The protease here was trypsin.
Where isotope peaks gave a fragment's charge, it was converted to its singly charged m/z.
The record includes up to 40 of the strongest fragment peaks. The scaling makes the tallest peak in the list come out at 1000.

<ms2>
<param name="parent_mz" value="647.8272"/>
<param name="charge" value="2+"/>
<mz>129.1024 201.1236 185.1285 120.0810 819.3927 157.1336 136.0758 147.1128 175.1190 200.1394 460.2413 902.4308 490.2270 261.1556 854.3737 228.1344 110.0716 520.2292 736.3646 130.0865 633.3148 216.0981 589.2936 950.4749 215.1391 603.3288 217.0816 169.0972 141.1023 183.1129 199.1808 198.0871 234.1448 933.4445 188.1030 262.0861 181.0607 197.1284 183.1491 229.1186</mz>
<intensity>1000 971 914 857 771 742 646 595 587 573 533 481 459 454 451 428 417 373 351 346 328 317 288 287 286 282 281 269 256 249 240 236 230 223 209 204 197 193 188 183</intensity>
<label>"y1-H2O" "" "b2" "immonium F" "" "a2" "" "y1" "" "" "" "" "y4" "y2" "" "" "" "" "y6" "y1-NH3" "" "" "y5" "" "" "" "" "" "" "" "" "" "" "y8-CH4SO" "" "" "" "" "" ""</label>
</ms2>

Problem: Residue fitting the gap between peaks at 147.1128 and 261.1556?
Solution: Gap of 114.0428 observed, consistent with residue mass 114.0429 for asparagine (N).

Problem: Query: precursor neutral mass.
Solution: Neutral mass: 1293.640 Da; formula: (m/z − 1.00728) × 2.

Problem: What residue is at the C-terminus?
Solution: Lysine (K).

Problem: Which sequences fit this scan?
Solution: IALNM(+15.99)FVNDNK, probability 0.99

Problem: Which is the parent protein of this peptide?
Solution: Ribonucleoside-diphosphate reductase (LOC118281586, A0A9R0DJZ0, Spodoptera frugiperda), residues 455 to 465; it is shared, with other genes numbering 1.

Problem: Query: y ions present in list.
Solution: y1, y2, y4, y5 and y6.